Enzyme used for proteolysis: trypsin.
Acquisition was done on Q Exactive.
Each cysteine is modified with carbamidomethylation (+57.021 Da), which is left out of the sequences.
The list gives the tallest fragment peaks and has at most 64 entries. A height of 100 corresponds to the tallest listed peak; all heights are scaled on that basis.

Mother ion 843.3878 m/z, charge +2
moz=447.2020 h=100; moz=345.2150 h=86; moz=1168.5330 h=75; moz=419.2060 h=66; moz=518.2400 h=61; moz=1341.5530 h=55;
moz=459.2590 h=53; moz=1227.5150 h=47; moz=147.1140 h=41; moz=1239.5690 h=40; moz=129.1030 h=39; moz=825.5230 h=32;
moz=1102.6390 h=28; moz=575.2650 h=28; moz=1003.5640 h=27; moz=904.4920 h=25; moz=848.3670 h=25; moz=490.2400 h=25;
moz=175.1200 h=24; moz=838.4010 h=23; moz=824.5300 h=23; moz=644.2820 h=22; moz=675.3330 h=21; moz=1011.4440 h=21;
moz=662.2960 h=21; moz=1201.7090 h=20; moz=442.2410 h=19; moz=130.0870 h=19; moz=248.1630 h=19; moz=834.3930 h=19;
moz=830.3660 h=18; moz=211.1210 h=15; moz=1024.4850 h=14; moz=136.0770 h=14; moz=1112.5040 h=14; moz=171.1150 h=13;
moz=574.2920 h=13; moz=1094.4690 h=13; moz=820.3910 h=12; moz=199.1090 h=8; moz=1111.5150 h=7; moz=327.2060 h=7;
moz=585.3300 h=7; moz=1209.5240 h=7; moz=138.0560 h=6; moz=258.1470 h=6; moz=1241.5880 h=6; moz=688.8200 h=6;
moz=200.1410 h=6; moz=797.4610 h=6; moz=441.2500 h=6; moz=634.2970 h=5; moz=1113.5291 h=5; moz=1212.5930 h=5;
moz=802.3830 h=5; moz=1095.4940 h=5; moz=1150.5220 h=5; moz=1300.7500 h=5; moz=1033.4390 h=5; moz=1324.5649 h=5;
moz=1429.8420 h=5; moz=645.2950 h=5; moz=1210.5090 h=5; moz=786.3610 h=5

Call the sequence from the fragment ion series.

The neutral mass is 1684.761 Da for the 2+ precursor at m/z 843.3878.

For the y series, read from the C-terminus and start from water plus a proton (19.018):
y1 147.1140: +128.0962 = K
y2 248.1630: +101.0490 = T
y3 345.2150: +97.0520 = P
y4 459.2590: +114.0440 = N
y5 574.2920: +115.0330 = D
y6 675.3330: +101.0410 = T
y7 838.4010: +163.0680 = Y
y8 1024.4850: +186.0840 = W
y9 1111.5150: +87.0300 = S
y10 1168.5330: +57.0180 = G
y11 1239.5690: +71.0360 = A
Step from the final y ion to the whole peptide (MH+): 446.20 = a gap of unknown composition

From the N-terminus, the b series, with one proton (1.007) as its origin:
b? 447.2020: +446.1947 = a gap of unknown composition
b? 518.2400: +71.0380 = A
b? 575.2650: +57.0250 = G
b? 662.2960: +87.0310 = S
b? 848.3670: +186.0710 = W
b? 1011.4440: +163.0770 = Y
b? 1112.5040: +101.0600 = T
b? 1227.5150: +115.0110 = D
b? 1341.5530: +114.0380 = N
Delta (MH+ - H2O - last b): 326.20 = a gap of unknown composition

Sequence with mass gaps: [446.1947]AGSWYTDNPTK.

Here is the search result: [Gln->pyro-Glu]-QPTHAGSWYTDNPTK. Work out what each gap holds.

- [Gln->pyro-Glu]-QPTH: calculated 446.191, observed 446.1947
The peptide's calculated mass is 1684.748 Da.

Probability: 0.99
Explained peaks: y1 147.1140, y2 248.1630, y3 345.2150, y4 459.2590, y5 574.2920, y6 675.3330, y7 838.4010, y8 1024.4850, y9 1111.5150, y10 1168.5330, y11 1239.5690, y12²⁺ 688.8200, b4 447.2020, b5 518.2400, b6 575.2650, b7 662.2960, b8 848.3670, b9 1011.4440, b10 1112.5040, b11 1227.5150, b12 1341.5530, y1-H2O 129.1030, y1-NH3 130.0870, y3-H2O 327.2060, y4-H2O 441.2500, y4-NH3 442.2410, y7-H2O 820.3910, y10-H2O 1150.5220, b7-H2O 644.2820, b8-H2O 830.3660, b10-H2O 1094.4690, b11-H2O 1209.5240, b11-NH3 1210.5090, a4 419.2060, a7 634.2970, parent-H2O²⁺ 834.3930, PT-CO internal 171.1150, PT internal 199.1090, imm. Y 136.0770